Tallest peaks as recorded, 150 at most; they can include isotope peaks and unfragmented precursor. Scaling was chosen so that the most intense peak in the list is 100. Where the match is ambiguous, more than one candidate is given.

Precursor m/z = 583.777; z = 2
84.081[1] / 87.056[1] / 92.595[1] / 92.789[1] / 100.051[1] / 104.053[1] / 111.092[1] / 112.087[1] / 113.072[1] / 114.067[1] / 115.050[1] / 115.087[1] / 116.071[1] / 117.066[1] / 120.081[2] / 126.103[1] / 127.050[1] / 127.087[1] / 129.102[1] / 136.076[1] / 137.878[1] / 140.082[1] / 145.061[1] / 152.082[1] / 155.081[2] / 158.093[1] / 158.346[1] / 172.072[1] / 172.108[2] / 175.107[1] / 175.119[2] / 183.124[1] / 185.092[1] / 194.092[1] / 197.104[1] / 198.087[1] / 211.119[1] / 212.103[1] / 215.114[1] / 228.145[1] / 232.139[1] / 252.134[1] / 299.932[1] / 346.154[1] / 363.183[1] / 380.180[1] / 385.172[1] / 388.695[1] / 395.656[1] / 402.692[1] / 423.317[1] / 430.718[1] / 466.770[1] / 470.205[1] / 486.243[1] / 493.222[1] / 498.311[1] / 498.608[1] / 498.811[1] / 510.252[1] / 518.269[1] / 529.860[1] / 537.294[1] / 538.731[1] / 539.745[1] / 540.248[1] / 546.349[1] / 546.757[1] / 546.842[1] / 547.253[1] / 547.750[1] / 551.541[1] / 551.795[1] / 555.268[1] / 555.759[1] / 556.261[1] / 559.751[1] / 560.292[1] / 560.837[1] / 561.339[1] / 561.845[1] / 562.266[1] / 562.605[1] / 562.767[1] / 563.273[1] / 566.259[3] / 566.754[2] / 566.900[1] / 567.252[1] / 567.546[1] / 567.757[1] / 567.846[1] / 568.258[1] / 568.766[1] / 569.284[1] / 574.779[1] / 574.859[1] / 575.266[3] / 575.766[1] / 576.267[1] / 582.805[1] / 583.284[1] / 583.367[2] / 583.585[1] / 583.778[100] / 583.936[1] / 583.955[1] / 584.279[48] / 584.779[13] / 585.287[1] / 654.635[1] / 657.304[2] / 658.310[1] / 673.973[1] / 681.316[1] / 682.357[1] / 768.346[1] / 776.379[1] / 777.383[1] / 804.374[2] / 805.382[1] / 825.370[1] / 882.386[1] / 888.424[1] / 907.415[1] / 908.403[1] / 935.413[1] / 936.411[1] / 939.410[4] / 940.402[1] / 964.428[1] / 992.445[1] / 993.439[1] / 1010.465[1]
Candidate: GR[+14.0157]GGGSGNFMGR
Match probability: 0.99
Modifications: methylation on R2; Formula: C46H75N19O15S; Intensity explained: 83%; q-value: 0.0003; Protein: Heterogeneous nuclear ribonucleoprotein A3 (HNRNPA3, P51991); Location: 215-226; Taxon: Homo sapiens; Measured neutral mass: 1165.539 Da; Order not fixed by the main ion series: G7-N8
Ions assigned:
ion	m/z
imm N	87.056
imm M	104.053
imm R-NH3	112.087
internal-GG	115.050
internal-GS-CO	117.066
imm F	120.081
internal-GS-H2O	127.050
internal-GS	145.061
y1-NH3	158.093
internal-GN	172.072
y1	175.119
b2-NH3	211.119
y2-NH3	215.114
b2	228.145
y2	232.139
y3-NH3	346.154
y3	363.183
b9++	402.692
y10++	470.205
b6	486.243
y4-NH3	493.222
y4	510.252
y11-NH3++	546.757
y11++	555.268
prec-H2O++	574.779
prec-NH3++	575.266
prec-NH3++ isotope	575.766
prec-NH3++ 2nd isotope	576.267
prec++	583.778
prec++ isotope	584.279
prec++ 2nd isotope	584.779
b8	657.304
b8 isotope	658.310
y6	681.316
y7	768.346
a9	776.379
a9 isotope	777.383
b9	804.374
b9 isotope	805.382
y8	825.370
y9	882.386
a10	907.415
b10	935.413
b10 isotope	936.411
y10	939.410
b11	992.445

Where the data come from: The sample was obtained from Homo sapiens. Proteolysis was carried out with trypsin. Tandem mass spectra were obtained by HCD.